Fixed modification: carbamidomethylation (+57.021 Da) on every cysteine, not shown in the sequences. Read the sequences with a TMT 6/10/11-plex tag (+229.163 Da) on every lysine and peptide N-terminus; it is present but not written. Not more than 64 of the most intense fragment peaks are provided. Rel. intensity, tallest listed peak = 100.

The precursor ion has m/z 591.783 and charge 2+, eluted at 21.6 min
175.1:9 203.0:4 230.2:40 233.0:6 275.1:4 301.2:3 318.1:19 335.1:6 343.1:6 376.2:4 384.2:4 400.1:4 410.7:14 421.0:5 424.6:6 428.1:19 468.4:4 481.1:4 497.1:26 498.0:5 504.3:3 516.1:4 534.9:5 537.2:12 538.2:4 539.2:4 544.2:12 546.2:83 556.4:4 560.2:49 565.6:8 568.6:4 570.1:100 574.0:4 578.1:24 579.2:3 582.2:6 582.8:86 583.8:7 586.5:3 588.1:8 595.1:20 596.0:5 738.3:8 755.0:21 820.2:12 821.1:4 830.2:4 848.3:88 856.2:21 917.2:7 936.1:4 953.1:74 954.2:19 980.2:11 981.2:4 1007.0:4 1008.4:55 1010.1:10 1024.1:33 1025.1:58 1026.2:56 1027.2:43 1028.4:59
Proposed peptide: PTCPYCR
Assignment confidence: 0.99
Chemical formula: C47[13C]4H80N13[15N]O14S2; Monoisotopic mass: 1181.5524 Da; Matched intensity: 34%; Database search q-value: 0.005; Stretches of unproven order: P4-Y5
Explained peaks: 175.1 (y1), 318.1 (y2-NH3), 335.1 (y2), 400.1 (a2), 428.1 (b2), 481.1 (y3-NH3), 560.2 (a3), 578.1 (y4-NH3), 579.2 (y4-NH3 isotope), 582.8 (prec-H2O^2+), 588.1 (b3), 595.1 (y4), 596.0 (y4 isotope), 830.2 (b5-H2O), 848.3 (b5), 856.2 (y6), 1008.4 (b6)

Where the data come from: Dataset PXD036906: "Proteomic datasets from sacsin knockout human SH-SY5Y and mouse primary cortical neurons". The sample is from Mus musculus. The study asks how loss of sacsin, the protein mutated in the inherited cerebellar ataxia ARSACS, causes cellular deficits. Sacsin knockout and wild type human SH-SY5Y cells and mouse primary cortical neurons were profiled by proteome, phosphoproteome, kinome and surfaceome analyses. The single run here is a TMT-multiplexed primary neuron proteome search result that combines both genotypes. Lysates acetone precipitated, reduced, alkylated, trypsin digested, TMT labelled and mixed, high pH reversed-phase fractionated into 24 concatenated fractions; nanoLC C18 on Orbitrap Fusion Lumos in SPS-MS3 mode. Digestion protease: trypsin. The fragments were produced by CID. Expect fragment mass errors of up to 0.5 m/z.